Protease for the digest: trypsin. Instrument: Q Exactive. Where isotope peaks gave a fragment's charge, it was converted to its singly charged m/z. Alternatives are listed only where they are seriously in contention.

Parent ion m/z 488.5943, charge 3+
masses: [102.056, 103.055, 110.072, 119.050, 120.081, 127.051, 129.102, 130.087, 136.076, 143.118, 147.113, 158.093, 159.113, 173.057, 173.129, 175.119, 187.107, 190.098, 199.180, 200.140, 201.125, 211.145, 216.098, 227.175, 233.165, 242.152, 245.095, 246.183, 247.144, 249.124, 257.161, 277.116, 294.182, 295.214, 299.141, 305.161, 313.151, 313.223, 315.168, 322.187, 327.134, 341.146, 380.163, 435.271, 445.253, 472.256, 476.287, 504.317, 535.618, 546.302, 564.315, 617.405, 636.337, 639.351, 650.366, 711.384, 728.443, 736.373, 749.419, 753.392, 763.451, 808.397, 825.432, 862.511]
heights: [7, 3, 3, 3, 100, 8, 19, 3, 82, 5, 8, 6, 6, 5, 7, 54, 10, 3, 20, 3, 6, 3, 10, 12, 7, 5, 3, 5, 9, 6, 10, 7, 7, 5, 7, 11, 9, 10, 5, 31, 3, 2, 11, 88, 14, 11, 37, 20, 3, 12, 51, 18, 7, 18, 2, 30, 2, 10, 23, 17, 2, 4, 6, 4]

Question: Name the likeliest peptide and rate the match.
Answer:
- KALYYNFELFR - 0.99

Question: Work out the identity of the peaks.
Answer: 175.119: y1, 322.187: y2, 435.271: y3, 564.315: y4, 711.384: y5, 825.432: y6, 200.140: b2, 313.223: b3, 476.287: b4, 639.351: b5, 753.392: b6, 158.093: y1-NH3, 305.161: y2-NH3, 546.302: y4-H2O, 808.397: y6-NH3, 295.214: b3-H2O, 736.373: b6-NH3, 249.124: FE-CO internal, 277.116: FE internal, 299.141: YY-CO internal, 327.134: YY internal, 102.056: immonium E, 120.081: immonium F, 136.076: immonium Y

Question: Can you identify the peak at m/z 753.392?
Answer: The ion b6 gives the peak at m/z 753.392; it corresponds to the first 6 residues (KALYYN), charge 1+.

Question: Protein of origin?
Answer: RRM domain-containing protein (NEMVEDRAFT_v1g113484, A7SCN6), residues 372 to 382.